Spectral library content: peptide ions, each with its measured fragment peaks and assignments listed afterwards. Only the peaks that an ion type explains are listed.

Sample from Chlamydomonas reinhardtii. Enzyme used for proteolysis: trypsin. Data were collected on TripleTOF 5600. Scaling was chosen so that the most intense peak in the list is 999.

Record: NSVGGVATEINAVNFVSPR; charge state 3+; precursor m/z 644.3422
202.079 200 b2
255.148 200 y2-17
272.160 200 int VAT
283.135 200 b3-18
284.122 200 b3-17
301.152 400 b3
359.204 400 y3
458.276 200 y4
514.265 200 b6
605.341 400 y5
719.392 999 y6
797.385 400 b9-18
818.453 400 y7
1003.543 400 y9
Estimated confidence: very strong